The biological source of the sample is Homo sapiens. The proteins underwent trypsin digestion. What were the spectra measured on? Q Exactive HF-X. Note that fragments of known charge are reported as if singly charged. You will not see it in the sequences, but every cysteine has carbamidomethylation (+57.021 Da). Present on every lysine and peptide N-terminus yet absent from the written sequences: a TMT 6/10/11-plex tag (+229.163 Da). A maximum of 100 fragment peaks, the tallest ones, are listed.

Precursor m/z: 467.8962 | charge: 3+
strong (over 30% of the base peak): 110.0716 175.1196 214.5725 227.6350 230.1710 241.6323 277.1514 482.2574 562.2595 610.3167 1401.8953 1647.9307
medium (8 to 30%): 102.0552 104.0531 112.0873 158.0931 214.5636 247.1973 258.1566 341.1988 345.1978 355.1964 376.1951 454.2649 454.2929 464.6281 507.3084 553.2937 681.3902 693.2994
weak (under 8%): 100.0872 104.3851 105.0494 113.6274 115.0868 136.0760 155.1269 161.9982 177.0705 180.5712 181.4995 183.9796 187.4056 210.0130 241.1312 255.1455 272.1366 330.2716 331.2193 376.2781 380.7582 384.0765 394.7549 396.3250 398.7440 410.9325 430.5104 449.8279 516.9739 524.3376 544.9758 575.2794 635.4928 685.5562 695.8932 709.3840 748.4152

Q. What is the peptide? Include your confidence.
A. DHAGVMGESNR
Confidence: confident

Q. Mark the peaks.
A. 610.32 [b4], 230.17 [tag ion], 175.12 [y1], 241.63 [b2^2], 110.07 [Imm-H], 482.26 [b2], 562.26 [y5], 277.15 [b3^2], 693.30 [y6], 345.20 [b1], 376.20 [y3], 112.09 [Imm-R-NH3], 158.09 [y1-NH3], 355.20 [b5^2], 454.26 [a2], 553.29 [b3], 102.06 [Imm-E], 104.05 [Imm-M], 681.39 [a5], 272.14 [y2-NH3], 709.38 [b5]

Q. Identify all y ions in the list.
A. y1, y3, y5 and y6.

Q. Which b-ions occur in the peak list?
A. b1, b2, b3, b4 and b5.